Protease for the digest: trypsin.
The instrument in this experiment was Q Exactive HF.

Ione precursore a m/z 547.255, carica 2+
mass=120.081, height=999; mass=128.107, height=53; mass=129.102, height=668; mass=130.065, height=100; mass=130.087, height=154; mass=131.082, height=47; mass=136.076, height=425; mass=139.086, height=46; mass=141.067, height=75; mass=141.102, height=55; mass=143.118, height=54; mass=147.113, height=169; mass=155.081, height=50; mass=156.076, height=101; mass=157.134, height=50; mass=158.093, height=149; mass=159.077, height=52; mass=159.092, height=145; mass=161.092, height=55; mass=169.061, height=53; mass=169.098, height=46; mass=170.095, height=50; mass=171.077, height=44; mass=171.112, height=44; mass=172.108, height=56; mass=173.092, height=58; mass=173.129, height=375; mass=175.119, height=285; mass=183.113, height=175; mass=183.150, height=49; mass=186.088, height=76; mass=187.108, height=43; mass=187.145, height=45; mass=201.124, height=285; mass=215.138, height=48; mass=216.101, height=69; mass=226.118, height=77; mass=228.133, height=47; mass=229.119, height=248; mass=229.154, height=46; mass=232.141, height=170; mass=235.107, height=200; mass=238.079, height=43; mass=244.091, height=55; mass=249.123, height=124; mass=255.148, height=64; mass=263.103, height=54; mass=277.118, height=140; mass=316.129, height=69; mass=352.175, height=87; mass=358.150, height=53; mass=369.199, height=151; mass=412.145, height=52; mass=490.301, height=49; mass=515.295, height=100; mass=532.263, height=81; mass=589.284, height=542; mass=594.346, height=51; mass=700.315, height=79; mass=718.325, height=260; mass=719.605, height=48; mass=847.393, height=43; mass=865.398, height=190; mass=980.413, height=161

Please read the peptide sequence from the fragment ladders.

The 2+ precursor at m/z 547.255 corresponds to a neutral mass of 1092.495 Da.

Here is the y series, read from the C-terminus and starting from water plus a proton (19.018):
y1 175.119: +156.101 = R
y2 232.141: +57.022 = G
y3 369.199: +137.058 = H
y4 532.263: +163.064 = Y
y5 589.284: +57.021 = G
y6 718.325: +129.041 = E
y7 865.398: +147.073 = F
y8 980.413: +115.015 = D
From the last y ion to the whole peptide (MH+): 113.09 = L/I

Calculated mass 1092.499 Da; matched peptide LDFEGYHGR. The mass differences alone cannot distinguish L from I.

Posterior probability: 0.99
Fragment ions: 120.081 (imm F), 136.076 (imm Y), 158.093 (y1-NH3), 175.119 (y1), 201.124 (a2), 229.119 (b2), 232.141 (y2), 235.107 (internal DF-CO), 249.123 (internal FE-CO), 263.103 (internal DF), 277.118 (internal FE), 352.175 (y3-NH3), 358.150 (internal GYH), 369.199 (y3), 532.263 (y4), 589.284 (y5), 700.315 (y6-H2O), 718.325 (y6), 847.393 (y7-H2O), 865.398 (y7), 980.413 (y8)